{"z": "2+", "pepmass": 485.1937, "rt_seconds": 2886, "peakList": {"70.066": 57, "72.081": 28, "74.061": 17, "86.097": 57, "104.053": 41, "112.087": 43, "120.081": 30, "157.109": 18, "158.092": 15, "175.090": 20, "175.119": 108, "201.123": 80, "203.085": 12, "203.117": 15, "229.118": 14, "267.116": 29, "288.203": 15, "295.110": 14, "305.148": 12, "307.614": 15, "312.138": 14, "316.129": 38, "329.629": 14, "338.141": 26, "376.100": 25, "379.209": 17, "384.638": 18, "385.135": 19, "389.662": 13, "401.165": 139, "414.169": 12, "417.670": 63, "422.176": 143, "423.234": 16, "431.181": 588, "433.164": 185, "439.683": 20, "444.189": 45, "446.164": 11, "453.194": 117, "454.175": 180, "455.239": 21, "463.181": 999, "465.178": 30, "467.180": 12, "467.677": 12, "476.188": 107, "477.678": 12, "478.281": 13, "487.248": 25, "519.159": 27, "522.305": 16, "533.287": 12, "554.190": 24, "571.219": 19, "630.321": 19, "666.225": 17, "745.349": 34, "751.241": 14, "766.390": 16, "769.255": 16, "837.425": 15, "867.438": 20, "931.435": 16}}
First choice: M(ox)FDVFTR with a calcium ion in place of two protons (+37.947 Da); the site is not settled
Certainty: possible, 40%
Other possibilities: none of these - possible, 60%
Observed mass: 968.373 Da
Ions assigned: {"72.081": "imm(V)", "74.061": "imm(T)", "104.053": "imm(M)", "112.087": "imm(R-NH3)", "120.081": "imm(F)", "157.109": "y1-H2O", "158.092": "y1-NH3", "175.119": "y1", "267.116": "a2", "295.110": "b2", "329.629": "y5-NH3²⁺", "338.141": "y5²⁺", "423.234": "y3", "453.194": "p-CH4SO²⁺", "476.188": "p-H2O²⁺", "522.305": "y4"}

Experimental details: Sample organism: Synechocystis sp. PCC 6803 substr. GT-S. Experimental condition: treatment: BS3 chemical cross-linking. Proteolysis was carried out with trypsin. The instrument was Q Exactive HF.